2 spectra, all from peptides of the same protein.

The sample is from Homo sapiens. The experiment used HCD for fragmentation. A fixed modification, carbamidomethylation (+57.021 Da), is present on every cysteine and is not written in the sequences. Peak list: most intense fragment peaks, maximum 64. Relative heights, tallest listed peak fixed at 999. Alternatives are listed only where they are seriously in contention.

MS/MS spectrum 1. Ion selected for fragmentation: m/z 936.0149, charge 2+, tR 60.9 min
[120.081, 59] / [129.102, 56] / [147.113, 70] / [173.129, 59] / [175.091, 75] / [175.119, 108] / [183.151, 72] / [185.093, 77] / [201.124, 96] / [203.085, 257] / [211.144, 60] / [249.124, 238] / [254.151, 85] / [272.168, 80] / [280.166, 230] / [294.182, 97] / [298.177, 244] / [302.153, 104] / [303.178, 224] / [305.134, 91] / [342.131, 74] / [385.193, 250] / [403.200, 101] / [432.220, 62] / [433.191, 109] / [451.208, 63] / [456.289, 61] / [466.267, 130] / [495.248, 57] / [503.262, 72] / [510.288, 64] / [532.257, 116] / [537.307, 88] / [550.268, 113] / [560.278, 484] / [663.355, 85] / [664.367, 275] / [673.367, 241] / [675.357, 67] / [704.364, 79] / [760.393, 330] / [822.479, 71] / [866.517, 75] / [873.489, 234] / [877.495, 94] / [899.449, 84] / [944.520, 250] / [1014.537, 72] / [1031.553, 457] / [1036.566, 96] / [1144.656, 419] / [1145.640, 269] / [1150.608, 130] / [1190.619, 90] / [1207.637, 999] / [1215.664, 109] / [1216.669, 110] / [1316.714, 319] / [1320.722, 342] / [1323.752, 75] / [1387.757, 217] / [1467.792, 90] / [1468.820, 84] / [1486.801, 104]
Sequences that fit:
1) SPLSVATALSALSLGAEQR (0.99)
Annotated peaks:
| m/z | ion |
|---|---|
| 173.129 | int. LS-CO |
| 175.119 | y1 |
| 183.151 | int. PL-CO |
| 185.093 | b2 |
| 201.124 | int. LS |
| 211.144 | int. PL |
| 280.166 | b3-H2O |
| 298.177 | b3 |
| 303.178 | y2 |
| 432.220 | y3 |
| 466.267 | b5-H2O |
| 503.262 | y4 |
| 537.307 | b6-H2O |
| 560.278 | y5 |
| 673.367 | y6 |
| 760.393 | y7 |
| 822.479 | b9-H2O |
| 873.489 | y8 |
| 944.520 | y9 |
| 1014.537 | y10-NH3 |
| 1031.553 | y10 |
| 1215.664 | y12 |
| 1216.669 | y12 M+1 |
| 1316.714 | y13 |
| 1387.757 | y14 |
| 1468.820 | y15-H2O |
| 1486.801 | y15 |

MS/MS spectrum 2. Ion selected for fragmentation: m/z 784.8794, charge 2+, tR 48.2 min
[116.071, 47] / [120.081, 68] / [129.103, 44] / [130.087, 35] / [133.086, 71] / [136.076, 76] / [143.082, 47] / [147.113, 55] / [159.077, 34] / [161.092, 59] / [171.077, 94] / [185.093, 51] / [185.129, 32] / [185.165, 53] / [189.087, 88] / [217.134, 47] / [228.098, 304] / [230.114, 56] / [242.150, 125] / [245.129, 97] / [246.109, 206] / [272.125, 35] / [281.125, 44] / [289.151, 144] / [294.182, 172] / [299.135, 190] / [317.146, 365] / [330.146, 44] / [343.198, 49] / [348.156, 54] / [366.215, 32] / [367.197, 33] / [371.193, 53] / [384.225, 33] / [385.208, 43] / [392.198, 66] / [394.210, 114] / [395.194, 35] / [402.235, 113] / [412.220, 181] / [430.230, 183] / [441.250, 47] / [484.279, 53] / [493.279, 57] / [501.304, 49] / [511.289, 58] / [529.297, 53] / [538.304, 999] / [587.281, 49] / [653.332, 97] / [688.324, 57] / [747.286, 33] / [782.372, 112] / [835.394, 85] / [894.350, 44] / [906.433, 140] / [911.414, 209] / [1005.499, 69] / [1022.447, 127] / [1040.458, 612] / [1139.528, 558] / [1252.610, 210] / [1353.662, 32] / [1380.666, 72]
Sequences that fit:
1) STGALVEEEDPFFK (0.99)
Annotated peaks:
| m/z | ion |
|---|---|
| 120.081 | immonium F |
| 129.103 | y1-H2O |
| 130.087 | y1-NH3 |
| 147.113 | y1 |
| 159.077 | int. TG |
| 161.092 | a2 |
| 171.077 | b2-H2O |
| 185.129 | int. AL |
| 189.087 | b2 |
| 217.134 | int. PF-CO |
| 228.098 | b3-H2O |
| 230.114 | int. TGA |
| 242.150 | int. GAL |
| 245.129 | int. PF |
| 246.109 | b3 |
| 289.151 | a4 |
| 294.182 | y2 |
| 299.135 | b4-H2O |
| 317.146 | b4 |
| 343.198 | int. TGAL |
| 392.198 | int. PFF |
| 402.235 | a5 |
| 412.220 | b5-H2O |
| 430.230 | b5 |
| 441.250 | y3 |
| 501.304 | a6 |
| 511.289 | b6-H2O |
| 529.297 | b6 |
| 538.304 | y4 |
| 653.332 | y5 |
| 782.372 | y6 |
| 911.414 | y7 |
| 1022.447 | y8-H2O |
| 1040.458 | y8 |
| 1139.528 | y9 |
| 1252.610 | y10 |
| 1380.666 | y12 |

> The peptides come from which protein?
Pigment epithelium-derived factor (SERPINF1, P36955).

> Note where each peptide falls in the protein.
STGALVEEEDPFFK (35-48), SPLSVATALSALSLGAEQR (81-99).

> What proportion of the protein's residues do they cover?
The sequence coverage is 33 of 418 residues, equal to 8%.